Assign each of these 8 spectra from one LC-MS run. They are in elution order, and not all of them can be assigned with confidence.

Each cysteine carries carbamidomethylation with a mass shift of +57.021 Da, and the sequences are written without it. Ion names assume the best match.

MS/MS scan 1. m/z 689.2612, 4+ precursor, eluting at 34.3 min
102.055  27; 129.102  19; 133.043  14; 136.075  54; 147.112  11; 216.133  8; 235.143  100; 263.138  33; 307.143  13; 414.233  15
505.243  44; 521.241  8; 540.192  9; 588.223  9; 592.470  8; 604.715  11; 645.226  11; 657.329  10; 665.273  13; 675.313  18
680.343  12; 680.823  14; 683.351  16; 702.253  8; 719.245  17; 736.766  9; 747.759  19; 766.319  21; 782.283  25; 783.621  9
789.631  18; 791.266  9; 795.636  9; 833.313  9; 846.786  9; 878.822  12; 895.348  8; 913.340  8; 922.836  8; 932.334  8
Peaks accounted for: nothing assigned
Peptide candidates: not identified

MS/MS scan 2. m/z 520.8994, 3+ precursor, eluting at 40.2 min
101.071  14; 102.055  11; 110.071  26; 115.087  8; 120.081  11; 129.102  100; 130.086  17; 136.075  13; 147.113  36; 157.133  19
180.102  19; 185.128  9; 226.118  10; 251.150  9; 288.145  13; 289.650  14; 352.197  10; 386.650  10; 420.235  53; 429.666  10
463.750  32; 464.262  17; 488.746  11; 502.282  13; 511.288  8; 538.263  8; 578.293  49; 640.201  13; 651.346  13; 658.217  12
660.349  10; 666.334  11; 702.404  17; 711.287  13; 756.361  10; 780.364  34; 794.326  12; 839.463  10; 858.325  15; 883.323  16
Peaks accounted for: 147.113 = y_1 +K | 578.293 = y_5 | 289.650 = y_5^2 | 658.217 = b_5 | 883.323 = b_7 +PQ | 129.102 = y_1-H2O | 130.086 = y_1-NH3 | 640.201 = b_5-H2O | 102.055 = a_1 | 101.071 = imm. Q | 110.071 = imm. H | 136.075 = imm. Y
Peptide candidates:
#1 EM(ox)HEDPQVPNYGK at M+1 (0.75)
#2 EMH(ox)EDPQVPNYGK at M+1 (0.05)
Positional isomers that this scan does not fully resolve.

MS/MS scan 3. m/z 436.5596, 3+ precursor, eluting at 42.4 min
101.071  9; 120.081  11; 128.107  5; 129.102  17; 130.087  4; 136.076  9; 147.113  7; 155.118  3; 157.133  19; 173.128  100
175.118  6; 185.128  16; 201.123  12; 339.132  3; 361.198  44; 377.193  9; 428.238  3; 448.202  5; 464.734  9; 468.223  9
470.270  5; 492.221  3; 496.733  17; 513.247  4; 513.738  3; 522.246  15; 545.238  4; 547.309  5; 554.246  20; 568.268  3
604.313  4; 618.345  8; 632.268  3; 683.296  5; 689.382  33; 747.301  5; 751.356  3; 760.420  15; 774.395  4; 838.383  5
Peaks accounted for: 147.113 = y_1 +K | 448.202 = y_4 +N(deam)GE | 838.383 = y_7 +YNI | 470.270 = b_4 | 129.102 = y_1-H2O | 130.087 = y_1-NH3 | 120.081 = b_2-NH3^2 | 136.076 = imm. Y
Peptide candidates:
#1 VRDVYNIN(deam)GEK (0.50)

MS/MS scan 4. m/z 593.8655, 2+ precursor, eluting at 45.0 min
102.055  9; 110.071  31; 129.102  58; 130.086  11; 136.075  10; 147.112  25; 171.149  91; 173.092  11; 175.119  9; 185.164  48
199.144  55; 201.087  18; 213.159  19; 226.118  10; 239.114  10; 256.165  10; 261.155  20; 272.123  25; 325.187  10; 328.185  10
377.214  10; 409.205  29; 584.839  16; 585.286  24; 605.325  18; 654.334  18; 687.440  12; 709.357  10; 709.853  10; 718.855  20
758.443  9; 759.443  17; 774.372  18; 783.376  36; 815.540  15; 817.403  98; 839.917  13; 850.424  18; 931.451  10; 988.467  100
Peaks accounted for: 147.112 = y_1 +K | 261.155 = y_2 +N | 687.440 = y_6 | 815.540 = y_7 +K | 201.087 = b_2 +AE | 272.123 = b_3 +A | 129.102 = y_1-H2O | 130.086 = y_1-NH3 | 173.092 = a_2 | 102.055 = imm. E
Peptide candidates:
#1 AEAVKTILVNK at M+1 (0.90)

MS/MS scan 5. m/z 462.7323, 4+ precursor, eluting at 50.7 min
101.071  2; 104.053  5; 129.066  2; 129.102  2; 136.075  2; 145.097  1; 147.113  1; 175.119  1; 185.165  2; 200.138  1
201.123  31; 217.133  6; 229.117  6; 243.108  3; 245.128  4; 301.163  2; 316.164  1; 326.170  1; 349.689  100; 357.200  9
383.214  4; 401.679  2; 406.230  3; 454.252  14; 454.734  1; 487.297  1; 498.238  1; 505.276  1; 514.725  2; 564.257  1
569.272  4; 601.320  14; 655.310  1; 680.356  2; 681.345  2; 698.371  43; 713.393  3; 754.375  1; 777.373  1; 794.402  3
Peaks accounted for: nothing assigned
Peptide candidates: unknown

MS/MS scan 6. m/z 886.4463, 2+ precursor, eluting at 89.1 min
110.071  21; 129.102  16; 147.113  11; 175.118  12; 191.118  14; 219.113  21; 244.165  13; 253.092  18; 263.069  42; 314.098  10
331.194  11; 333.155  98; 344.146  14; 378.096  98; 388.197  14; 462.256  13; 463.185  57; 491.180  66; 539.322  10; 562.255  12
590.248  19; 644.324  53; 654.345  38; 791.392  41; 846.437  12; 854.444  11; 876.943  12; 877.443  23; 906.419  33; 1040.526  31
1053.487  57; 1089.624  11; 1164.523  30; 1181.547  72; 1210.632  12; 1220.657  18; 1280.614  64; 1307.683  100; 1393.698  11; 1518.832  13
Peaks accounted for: 147.113 = y_1 +K | 462.256 = y_4 +TVD | 1040.526 = y_10 | 1210.632 = y_12 +GL | 1307.683 = y_13 +P | 654.345 = y_13^2 | 219.113 = b_2 +AF | 333.155 = b_3 +N | 129.102 = y_1-H2O | 191.118 = a_2
Peptide candidates:
#1 AFNMPGLGSSYAITVDK at M+1 (0.90)

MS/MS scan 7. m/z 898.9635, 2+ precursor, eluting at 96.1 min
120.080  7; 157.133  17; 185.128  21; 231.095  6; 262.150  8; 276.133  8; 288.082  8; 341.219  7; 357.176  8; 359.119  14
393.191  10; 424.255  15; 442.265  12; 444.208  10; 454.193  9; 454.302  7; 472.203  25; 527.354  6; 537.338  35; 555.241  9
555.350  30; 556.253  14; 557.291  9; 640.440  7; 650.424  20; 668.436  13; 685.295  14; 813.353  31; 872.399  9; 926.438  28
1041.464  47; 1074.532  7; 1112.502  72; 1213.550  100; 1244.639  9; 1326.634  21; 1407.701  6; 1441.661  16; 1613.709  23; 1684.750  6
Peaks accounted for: 1074.532 = y_10 | 1244.639 = y_12 +GI | 1407.701 = y_13 +Y | 276.133 = b_3 +GAF | 120.080 = imm. F
Peptide candidates:
#1 GAFIYGICNAIGSSIPR at M+1 (0.70)

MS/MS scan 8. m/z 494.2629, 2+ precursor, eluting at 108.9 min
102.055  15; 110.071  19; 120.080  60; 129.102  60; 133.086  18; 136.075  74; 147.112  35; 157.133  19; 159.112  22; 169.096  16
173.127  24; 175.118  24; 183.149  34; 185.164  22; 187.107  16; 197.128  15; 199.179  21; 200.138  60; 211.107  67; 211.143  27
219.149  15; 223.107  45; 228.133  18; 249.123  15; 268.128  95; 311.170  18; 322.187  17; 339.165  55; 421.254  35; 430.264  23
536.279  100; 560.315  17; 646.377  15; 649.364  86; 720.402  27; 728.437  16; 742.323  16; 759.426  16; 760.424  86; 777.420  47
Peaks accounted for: 175.118 = y_1 +R | 322.187 = y_2 +F | 421.254 = y_3 +V | 536.279 = y_4 +D | 649.364 = y_5 +L | 720.402 = y_6 +A | 777.420 = y_7 +G | 211.107 = b_2 +LN(-nh3) | 268.128 = b_3 +G | 339.165 = b_4 +A | 311.170 = a_4 | 120.080 = imm. F
Peptide candidates:
#1 LN(-nh3)GALDVFR (0.75)

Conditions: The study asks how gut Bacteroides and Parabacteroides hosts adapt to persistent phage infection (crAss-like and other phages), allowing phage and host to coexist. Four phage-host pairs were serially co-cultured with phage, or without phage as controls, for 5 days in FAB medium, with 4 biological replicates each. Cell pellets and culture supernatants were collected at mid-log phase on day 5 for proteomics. Proteolysis was carried out with trypsin. Recorded with HCD fragmentation (instrument: Orbitrap Exploris 480).